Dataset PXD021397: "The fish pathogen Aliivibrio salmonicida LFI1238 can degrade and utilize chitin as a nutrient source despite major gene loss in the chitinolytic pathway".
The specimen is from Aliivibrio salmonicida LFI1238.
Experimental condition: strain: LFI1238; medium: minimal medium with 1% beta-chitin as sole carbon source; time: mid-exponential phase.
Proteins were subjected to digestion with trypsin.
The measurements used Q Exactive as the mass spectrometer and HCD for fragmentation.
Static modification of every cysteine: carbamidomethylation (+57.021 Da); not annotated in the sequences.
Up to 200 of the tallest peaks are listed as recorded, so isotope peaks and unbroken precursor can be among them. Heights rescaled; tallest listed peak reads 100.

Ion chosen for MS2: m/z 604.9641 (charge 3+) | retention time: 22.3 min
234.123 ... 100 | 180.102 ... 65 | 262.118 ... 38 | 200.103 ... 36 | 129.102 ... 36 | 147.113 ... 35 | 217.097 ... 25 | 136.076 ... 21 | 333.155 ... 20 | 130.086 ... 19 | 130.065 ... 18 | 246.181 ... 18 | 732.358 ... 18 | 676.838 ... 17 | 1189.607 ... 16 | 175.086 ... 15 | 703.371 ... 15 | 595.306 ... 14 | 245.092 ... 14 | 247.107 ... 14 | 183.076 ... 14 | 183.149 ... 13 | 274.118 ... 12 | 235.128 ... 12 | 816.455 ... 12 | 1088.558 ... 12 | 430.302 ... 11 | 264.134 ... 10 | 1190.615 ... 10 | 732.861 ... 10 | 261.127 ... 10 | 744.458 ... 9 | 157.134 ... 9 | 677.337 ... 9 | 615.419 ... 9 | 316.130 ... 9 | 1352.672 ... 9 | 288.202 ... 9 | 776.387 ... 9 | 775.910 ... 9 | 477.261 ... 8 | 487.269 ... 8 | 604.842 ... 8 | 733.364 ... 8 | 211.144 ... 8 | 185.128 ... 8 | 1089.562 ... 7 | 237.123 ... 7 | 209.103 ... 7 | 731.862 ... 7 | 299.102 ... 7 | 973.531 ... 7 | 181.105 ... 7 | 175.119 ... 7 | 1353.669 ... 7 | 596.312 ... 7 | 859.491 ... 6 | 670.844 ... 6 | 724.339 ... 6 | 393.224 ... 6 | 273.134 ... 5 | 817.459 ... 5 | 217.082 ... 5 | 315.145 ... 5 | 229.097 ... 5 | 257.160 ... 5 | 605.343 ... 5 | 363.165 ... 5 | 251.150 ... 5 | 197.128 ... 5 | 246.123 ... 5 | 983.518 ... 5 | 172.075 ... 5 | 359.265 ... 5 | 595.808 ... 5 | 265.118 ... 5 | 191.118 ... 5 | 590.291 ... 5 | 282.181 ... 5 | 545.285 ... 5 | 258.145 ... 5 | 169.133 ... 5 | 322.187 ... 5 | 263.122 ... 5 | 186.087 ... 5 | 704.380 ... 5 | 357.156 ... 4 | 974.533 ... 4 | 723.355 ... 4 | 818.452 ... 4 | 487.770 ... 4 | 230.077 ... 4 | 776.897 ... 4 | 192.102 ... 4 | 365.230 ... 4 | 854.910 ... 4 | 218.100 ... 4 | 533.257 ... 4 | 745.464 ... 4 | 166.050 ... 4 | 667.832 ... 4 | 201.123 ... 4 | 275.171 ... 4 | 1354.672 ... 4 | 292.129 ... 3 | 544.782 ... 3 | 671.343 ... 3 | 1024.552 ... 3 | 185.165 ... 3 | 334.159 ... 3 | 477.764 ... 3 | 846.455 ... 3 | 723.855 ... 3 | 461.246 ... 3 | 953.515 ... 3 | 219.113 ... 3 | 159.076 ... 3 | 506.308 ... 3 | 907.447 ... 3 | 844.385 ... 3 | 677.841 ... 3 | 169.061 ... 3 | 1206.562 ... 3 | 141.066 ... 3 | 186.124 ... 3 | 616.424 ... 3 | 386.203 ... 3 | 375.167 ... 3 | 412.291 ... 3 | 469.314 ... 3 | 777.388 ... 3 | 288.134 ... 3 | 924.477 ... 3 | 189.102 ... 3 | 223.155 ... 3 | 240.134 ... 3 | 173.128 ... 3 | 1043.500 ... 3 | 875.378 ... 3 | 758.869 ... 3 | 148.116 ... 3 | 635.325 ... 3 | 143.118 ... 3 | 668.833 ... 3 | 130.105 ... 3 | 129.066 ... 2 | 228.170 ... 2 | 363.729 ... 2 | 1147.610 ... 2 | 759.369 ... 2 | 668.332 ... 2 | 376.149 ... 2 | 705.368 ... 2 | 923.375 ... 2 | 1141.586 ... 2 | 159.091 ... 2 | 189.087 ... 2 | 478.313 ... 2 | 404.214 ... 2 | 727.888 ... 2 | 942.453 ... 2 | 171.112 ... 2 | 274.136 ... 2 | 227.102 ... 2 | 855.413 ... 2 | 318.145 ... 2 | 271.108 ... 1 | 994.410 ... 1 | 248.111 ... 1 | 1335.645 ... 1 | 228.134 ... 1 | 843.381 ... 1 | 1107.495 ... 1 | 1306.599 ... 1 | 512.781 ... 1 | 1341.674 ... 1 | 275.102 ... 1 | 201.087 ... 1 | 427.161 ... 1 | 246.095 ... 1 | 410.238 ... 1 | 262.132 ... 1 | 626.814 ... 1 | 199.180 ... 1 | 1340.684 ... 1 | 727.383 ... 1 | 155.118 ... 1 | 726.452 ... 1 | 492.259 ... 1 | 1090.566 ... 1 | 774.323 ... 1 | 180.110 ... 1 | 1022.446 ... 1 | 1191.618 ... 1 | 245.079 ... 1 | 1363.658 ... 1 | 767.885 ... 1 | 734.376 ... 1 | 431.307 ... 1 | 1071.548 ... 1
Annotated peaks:
147.113,y1 +K
246.181,y2 +V
359.265,y3 +L
430.302,y4 +A
615.419,y6 +GK
744.458,y7 +E
859.491,y8 +D
973.531,y9 +N
487.269,y9++
1088.558,y10 +D
544.782,y10++
1189.607,y11 +T
595.306,y11++
1352.672,y12 +Y
676.838,y12++
776.387,y14++ +AQ
262.118,b2 +NF
333.155,b3 +A
129.102,y1-H2O
130.086,y1-NH3
228.170,y2-H2O
412.291,y4-H2O
726.452,y7-H2O
363.729,y7-H2O++
1335.645,y12-NH3
667.832,y12-H2O++
731.862,y13-H2O++
732.358,y13-NH3++
245.092,b2-NH3
315.145,b3-H2O
316.130,b3-NH3
234.123,a2
157.134,int. AL-CO
185.128,int. AL
186.124,int. GK
189.087,int. TD-CO
191.118,int. FA-CO
200.103,int. AQ
217.082,int. TD
219.113,int. FA
230.077,int. DN
237.123,int. YT-CO
245.079,int. DE
247.107,int. YT-H2O
257.160,int. GKA
264.134,int. QY-CO
265.118,int. YT
292.129,int. QY
363.165,int. AQY
386.203,int. EGKA
136.076,immonium Y
130.105,y1-H2O iso1
148.116,y1 iso1
235.128,a2 iso1
246.095,b2-NH3 iso1
248.111,int. YT-H2O iso1
263.122,b2 iso1
334.159,b3 iso1
431.307,y4 iso1
487.770,y9++ iso1
595.808,y11++ iso1
596.312,y11++ iso2
616.424,y6 iso1
668.332,y12-H2O++ iso1
668.833,y12-H2O++ iso2
677.337,y12++ iso1
677.841,y12++ iso2
732.861,y13-NH3++ iso1
733.364,y13-NH3++ iso2
745.464,y7 iso1
974.533,y9 iso1
1089.562,y10 iso1
1090.566,y10 iso2
1190.615,y11 iso1
1191.618,y11 iso2
1353.669,y12 iso1
1354.672,y12 iso2
Possible peptides:
  NFAQYTDNDEGKALVK, probability 99%
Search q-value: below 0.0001
Protein: Phosphoenolpyruvate carboxykinase (ATP) (pckA, B6EGP7)
Residues: 520-535
Protein's organism: Aliivibrio salmonicida
Observed mass: 1811.870 Da
Order not shown by the fragments: N1-F2, G11-K12